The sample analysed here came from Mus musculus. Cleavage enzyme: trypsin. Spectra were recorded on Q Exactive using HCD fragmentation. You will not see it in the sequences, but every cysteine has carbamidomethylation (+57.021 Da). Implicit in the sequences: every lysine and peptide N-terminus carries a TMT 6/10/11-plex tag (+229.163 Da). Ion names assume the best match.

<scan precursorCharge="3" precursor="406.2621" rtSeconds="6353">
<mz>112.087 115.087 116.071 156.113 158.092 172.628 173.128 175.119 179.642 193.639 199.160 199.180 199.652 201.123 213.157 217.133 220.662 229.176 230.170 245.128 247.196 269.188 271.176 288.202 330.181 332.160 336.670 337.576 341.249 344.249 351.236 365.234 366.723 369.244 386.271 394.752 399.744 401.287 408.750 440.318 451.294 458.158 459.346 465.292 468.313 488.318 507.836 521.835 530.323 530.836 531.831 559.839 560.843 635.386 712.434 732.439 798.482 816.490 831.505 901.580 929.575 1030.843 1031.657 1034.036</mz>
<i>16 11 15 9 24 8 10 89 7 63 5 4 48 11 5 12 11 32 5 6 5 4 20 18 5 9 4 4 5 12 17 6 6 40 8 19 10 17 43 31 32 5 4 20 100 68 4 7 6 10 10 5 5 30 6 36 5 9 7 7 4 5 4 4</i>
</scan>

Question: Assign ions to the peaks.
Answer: 112.09 (imm. R-17), 158.09 (y1-17), 173.13 (SL-28 internal), 175.12 (y1), 193.64 (b1^2), 201.12 (SL internal), 217.13 (PF-28 internal), 230.17 (intact tag), 245.13 (PF internal), 271.18 (y2-17), 288.20 (y2), 332.16 (PFS internal), 365.23 (b4^2), 366.72 (y6^2), 386.27 (b1), 399.74 (b5-18^2), 401.29 (y3), 408.75 (b5^2), 465.29 (b6^2), 468.31 (b2-17), 488.32 (y4), 521.84 (b7^2), 635.39 (y5), 712.43 (b4-17), 732.44 (y6), 798.48 (b5-18), 816.49 (b5), 831.51 (y7), 901.58 (a6), 929.58 (b6)

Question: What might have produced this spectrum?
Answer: RVPFSLLR, 0.99

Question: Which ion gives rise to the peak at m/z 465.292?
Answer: That peak, m/z 465.292, is b6^2: the first 6 residues (RVPFSL), charge 2+.

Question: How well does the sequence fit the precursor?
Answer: From the calculated m/z, 406.2624, an error of -0.8 ppm follows.

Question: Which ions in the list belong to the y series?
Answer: y1, y2, y3, y4, y5, y6 and y7.